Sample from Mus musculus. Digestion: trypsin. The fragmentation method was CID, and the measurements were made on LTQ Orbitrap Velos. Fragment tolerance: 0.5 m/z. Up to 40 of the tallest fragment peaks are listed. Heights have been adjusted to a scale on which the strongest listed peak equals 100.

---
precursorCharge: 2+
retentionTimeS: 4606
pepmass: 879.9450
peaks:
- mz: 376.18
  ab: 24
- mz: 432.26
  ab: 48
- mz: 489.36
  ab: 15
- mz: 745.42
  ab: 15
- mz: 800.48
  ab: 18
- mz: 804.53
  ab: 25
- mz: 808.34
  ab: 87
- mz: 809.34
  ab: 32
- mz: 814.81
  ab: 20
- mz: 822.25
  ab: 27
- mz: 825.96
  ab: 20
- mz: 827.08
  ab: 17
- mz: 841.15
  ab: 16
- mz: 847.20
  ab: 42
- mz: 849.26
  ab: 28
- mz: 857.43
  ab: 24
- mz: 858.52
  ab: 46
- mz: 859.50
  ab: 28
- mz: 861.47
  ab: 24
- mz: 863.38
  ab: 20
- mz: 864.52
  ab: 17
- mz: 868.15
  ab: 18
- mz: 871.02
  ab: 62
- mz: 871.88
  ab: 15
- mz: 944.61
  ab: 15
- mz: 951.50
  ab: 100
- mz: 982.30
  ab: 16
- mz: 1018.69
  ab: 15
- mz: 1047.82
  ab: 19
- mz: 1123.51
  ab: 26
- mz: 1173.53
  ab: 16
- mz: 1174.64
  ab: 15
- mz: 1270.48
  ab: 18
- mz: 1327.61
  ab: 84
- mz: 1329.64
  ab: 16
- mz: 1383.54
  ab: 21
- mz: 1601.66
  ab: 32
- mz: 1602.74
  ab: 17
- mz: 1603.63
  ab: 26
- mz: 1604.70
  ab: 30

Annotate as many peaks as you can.
951.50  y5
808.34  b6
1327.61  y9
871.02  p-H2O++
432.26  b2
809.34  b6 13C
1123.51  y7
804.53  y4
376.18  y1
1383.54  b10
1270.48  b9
489.36  y2

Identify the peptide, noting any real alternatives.
(tmt)-SDGFGDFSC(nem)LK(tmt) (99%)

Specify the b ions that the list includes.
b2, b6, b9 and b10.

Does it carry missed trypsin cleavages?
The peptide contains none.